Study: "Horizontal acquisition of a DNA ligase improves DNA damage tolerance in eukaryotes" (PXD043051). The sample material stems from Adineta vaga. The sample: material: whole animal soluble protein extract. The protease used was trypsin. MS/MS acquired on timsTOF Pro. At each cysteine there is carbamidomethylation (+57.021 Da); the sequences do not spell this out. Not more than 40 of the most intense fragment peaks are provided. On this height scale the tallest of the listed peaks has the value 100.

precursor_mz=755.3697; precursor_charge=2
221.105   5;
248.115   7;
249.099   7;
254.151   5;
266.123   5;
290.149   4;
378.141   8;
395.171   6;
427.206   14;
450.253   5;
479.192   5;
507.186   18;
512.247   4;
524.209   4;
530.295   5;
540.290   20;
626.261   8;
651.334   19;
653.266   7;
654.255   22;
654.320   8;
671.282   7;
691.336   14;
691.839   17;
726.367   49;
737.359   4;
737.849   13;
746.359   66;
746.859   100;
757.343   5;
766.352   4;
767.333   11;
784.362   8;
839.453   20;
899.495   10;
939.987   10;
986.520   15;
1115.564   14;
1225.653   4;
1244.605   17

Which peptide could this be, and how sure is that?
1. QHEEFIWLHDR	99%

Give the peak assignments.
m/z 248.115: b2-H2O
m/z 249.099: b2-NH3
m/z 266.123: b2
m/z 290.149: y2
m/z 378.141: b3-NH3
m/z 395.171: b3
m/z 427.206: y3
m/z 507.186: b4-NH3
m/z 524.209: b4
m/z 540.290: y4
m/z 653.266: b5-H2O
m/z 654.255: b5-NH3
m/z 671.282: b5
m/z 691.336: y10 2+
m/z 691.839: y10 2+ iso1
m/z 726.367: y5
m/z 746.359: precursor-H2O 2+
m/z 746.859: precursor-NH3 2+
m/z 766.352: b6-H2O
m/z 767.333: b6-NH3
m/z 784.362: b6
m/z 839.453: y6
m/z 986.520: y7
m/z 1115.564: y8
m/z 1244.605: y9